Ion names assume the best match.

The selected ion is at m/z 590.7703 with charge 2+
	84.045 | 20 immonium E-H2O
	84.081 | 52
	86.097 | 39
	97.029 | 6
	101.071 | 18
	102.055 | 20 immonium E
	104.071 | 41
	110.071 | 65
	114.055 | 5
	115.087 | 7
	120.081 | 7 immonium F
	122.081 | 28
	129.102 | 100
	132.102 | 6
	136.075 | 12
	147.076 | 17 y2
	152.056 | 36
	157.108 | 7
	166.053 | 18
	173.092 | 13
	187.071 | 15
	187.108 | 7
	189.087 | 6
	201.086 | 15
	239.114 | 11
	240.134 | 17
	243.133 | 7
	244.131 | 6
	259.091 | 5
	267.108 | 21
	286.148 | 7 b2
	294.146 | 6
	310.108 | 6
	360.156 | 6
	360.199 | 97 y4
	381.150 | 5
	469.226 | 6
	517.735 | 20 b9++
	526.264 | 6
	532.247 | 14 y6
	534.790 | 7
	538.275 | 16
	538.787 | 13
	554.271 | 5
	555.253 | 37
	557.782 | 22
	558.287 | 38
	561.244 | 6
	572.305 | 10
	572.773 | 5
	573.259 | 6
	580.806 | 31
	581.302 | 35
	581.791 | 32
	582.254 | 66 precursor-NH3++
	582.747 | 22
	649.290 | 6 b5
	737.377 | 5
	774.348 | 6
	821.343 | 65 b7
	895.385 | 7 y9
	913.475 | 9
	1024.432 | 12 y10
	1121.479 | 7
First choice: REFSEGDGRGA (99%)
Modifications: none; Molecular formula: C47H73N17O19; Monoisotopic mass: 1179.5269 Da; Precursor mass error: -0.7 ppm; Share of listed intensity explained: 28%; From protein: pre-mRNA 3' end processing protein WDR33 (WDR33, Q9C0J8); Location: 1059-1069; Taxon: Homo sapiens

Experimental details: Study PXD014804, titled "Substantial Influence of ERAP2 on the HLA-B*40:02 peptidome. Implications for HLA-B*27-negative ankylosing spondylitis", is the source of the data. The sample was taken from Homo sapiens. Experimental condition: strain: HMy2.C1R transfected with HLA-B*40:02; material: B lymphoblastoid cells; extract: HLA class I-bound peptides (W6/32 immunoaffinity, acid elution). No enzymatic digestion preceded the measurement of these peptides. Instrument and fragmentation method: Q Exactive, HCD.